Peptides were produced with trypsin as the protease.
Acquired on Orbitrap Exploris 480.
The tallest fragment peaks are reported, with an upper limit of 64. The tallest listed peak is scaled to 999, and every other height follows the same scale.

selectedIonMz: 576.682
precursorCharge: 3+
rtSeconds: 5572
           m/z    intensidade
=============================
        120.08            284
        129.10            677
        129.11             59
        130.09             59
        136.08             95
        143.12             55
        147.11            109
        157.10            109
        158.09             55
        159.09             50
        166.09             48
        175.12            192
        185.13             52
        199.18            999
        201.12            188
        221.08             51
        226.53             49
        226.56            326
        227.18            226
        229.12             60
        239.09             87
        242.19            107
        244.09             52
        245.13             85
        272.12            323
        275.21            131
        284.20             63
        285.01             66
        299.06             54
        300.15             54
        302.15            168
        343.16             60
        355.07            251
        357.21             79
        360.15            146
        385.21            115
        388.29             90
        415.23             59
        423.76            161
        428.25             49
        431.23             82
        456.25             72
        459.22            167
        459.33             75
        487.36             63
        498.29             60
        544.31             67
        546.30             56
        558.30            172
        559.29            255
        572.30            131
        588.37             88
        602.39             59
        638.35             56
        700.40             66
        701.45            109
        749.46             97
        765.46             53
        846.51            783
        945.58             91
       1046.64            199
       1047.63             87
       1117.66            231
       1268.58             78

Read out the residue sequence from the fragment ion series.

The 3+ precursor at m/z 576.682 corresponds to a neutral mass of 1727.024 Da.

y ladder from the C-terminus, baseline water + proton = 19.018:
y1 147.11: +128.09 = K
y2 275.21: +128.10 = K
y3 388.29: +113.08 = L/I
y4 487.36: +99.07 = V
y5 602.39: +115.03 = D
y6 749.46: +147.07 = F
y7 846.51: +97.05 = P
y8 945.58: +99.07 = V
y10 1117.66: +172.08 = tentatively A + T, order unknown
From the end of the y ladder to the whole peptide (MH+): 610.37 = a stretch of undetermined residues

In the b series, reading runs from the N-terminus and begins at a proton (1.007):
b2 227.18: +226.17 = a gap consistent with L/I + L/I
b3 284.20: +57.02 = G
b5 498.29: +214.09 = tentatively D + V, order unknown

Given the precursor mass, the b ion at 498.29 and the y ion at 1117.66 break bonds that are 113.09 apart: L/I

Together the steps give [226.17 Da]G[214.09 Da]L[172.08 Da]VPFDVLKK, with each open stretch written as its mass. Any L could be I.

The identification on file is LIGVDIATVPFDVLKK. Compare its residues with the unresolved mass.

- LI: calculated 226.168, observed 226.17
- VD: calculated 214.095, observed 214.09
- AT: calculated 172.085, observed 172.08
Peptide mass: 1727.023 Da (calculated).

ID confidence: 99%
What each peak is: 199.18 a2, 846.51 y7, 129.10 y1-H2O, 272.12 internal GVD, 120.08 Imm-F, 1117.66 y10, 227.18 b2, 201.12 internal TV, 459.22 internal VPFD, 423.76 y7^2, 360.15 internal PFD, 275.21 y2, 572.30 internal PFDVL, 385.21 internal IGVD, 147.11 y1, 157.10 internal GV, 242.19 internal LK, 749.46 y6, 945.58 y8, 388.29 y3, 245.13 internal PF, 700.40 internal PFDVLK, 284.20 b3, 487.36 y4, 229.12 internal DI, 498.29 b5, 130.09 y1-NH3, 602.39 y5, 300.15 internal DIA, 765.46 b8-H2O, 185.13 internal IA